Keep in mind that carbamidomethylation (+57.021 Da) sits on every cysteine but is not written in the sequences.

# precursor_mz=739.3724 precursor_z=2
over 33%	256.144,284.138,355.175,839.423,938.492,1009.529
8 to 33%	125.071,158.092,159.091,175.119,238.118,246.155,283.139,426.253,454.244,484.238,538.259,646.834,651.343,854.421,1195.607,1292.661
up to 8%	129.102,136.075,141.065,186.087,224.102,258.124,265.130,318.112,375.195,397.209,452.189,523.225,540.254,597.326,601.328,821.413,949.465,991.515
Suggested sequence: NAPWAVTSLYEAR
Reliability: 0.99
Modified residues: none
Calculated monoisotopic mass: 1476.7361 Da
Mass error: -4.0 ppm
Intensity explained: 85%
Source protein: Cholinesterase (BCHE, P06276)
Precursor neutral mass: 1476.730 Da
Order not shown by the fragments: N1-A2, T7-S8
Peak annotations:
- imm Y, 136.075
- a2, 158.092
- imm W, 159.091
- y1, 175.119
- b2, 186.087
- y2, 246.155
- int PW-CO, 256.144
- int WA, 258.124
- b3-H2O, 265.130
- b3, 283.139
- int PW, 284.138
- int APW, 355.175
- y3, 375.195
- b4-NH3, 452.189
- int PWAV, 454.244
- b5-NH3, 523.225
- y4, 538.259
- b5, 540.254
- y11 2+, 646.834
- y5, 651.343
- y7-H2O, 821.413
- y7, 839.423
- y8, 938.492
- y9-H2O, 991.515
- y9, 1009.529
- y10, 1195.607
- y11, 1292.661

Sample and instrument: The material is from Homo sapiens. Peptides were fragmented with HCD.